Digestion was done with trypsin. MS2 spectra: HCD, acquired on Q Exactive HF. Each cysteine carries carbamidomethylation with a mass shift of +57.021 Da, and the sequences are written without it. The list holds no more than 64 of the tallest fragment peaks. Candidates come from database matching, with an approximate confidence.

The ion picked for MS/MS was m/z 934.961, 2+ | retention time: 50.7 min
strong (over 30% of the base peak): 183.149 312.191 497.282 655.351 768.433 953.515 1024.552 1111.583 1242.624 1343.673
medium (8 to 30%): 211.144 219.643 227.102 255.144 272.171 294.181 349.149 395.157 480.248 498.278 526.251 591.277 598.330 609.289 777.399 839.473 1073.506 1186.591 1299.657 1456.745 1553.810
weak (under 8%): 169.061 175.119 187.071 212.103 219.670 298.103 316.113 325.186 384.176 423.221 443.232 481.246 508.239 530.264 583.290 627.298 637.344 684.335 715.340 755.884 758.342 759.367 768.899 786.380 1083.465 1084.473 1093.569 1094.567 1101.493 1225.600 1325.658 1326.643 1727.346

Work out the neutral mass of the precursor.
Taking the proton mass 1.00728 off the m/z and then multiplying by 2 gives 1867.907 Da.

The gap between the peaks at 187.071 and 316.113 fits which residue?
The spacing of 129.042 matches glutamate (E), whose residue mass is 129.043.

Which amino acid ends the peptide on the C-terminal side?
R, that is, arginine.

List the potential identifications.
EGEPITMSANAIGTPQPR - 0.99

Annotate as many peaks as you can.
mz,ion
175.119,y1
272.171,y2
497.282,y4
598.330,y5
655.351,y6
768.433,y7
839.473,y8
953.515,y9
1024.552,y10
1111.583,y11
1242.624,y12
1343.673,y13
1456.745,y14
1553.810,y15
187.071,b2
316.113,b3
526.251,b5
627.298,b6
758.342,b7
1101.493,b11
255.144,y2-17
637.344,y6-18
1093.569,y11-18
1094.567,y11-17
1225.600,y12-17
1325.658,y13-18
1326.643,y13-17
768.899,y15-17^2+
169.061,b2-18
298.103,b3-18
395.157,b4-18
508.239,b5-18
609.289,b6-18
183.149,int. PI-28
211.144,int. PI
227.102,int. EP
294.181,int. PIT-18
312.191,int. PIT
443.232,int. PITM
530.264,int. PITMS